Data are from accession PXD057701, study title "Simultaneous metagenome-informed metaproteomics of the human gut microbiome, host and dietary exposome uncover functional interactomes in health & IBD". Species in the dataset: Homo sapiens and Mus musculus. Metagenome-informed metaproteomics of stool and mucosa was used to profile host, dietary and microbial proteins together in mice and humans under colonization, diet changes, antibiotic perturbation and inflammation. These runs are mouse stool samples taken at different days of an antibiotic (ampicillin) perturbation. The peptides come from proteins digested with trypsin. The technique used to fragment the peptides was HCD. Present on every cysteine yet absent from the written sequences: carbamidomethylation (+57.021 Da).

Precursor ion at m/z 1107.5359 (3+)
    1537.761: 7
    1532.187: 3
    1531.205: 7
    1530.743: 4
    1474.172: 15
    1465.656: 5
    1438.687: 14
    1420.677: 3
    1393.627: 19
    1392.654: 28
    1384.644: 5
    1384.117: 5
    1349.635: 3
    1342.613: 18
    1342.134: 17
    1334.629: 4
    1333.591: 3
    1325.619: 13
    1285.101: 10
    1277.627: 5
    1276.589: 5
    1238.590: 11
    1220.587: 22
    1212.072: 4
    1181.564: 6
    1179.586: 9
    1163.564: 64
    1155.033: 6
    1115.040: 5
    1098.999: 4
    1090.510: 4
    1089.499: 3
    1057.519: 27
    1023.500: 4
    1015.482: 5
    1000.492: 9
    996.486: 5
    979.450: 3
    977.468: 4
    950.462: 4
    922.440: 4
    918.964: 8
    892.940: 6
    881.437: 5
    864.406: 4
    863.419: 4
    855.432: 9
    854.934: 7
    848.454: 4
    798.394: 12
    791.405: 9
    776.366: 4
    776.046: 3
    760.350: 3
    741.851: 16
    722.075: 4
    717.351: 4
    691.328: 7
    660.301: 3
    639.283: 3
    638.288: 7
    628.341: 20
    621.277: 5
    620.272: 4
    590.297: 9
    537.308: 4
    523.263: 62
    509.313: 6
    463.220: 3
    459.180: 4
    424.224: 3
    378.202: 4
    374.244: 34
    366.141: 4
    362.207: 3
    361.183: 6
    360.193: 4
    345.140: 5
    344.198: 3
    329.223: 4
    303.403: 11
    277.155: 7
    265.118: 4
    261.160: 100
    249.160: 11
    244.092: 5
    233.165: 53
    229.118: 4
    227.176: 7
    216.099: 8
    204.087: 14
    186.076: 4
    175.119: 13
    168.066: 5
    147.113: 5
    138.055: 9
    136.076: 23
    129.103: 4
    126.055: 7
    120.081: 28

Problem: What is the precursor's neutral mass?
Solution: Computed: 3319.586 Da. Method: (m/z − 1.00728) × 3.

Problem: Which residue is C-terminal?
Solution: R, arginine.

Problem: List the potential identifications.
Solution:
1) FLLYTNENPDNYQLITSDASNIRN[Deamidated]SNFR (confidence 0.90)

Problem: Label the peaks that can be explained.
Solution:
y1: 175.119
y4: 523.263
y5: 638.288
y10: 1179.586
y10²⁺: 590.297
y12²⁺: 691.328
y13²⁺: 741.851
y14²⁺: 798.394
y15²⁺: 854.934
y16²⁺: 918.964
y17²⁺: 1000.492
y18²⁺: 1057.519
y19²⁺: 1115.040
y20²⁺: 1163.564
y21²⁺: 1220.587
y22²⁺: 1285.101
y24²⁺: 1392.654
y25²⁺: 1474.172
b2: 261.160
b3: 374.244
b4: 537.308
b7: 881.437
y13-NH3: 1465.656
y21-NH3²⁺: 1212.072
b8-H2O: 977.468
a2: 233.165
a4: 509.313
int. TN: 216.099
int. LL: 227.176
int. NE: 244.092
int. LY-CO: 249.160
int. YT: 265.118
int. LY: 277.155
int. TNE: 345.140
int. LYT-H2O: 360.193
int. LYT: 378.202
imm. F: 120.081
imm. Y: 136.076
y15²⁺+i: 855.432

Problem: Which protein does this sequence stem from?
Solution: Pancreatic triacylglycerol lipase (Pnlip, Q6P8U6, Mus musculus), residues 55 to 82 (not unique: other genes encoding it, 1).

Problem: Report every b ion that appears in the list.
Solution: b2, b3, b4 and b7.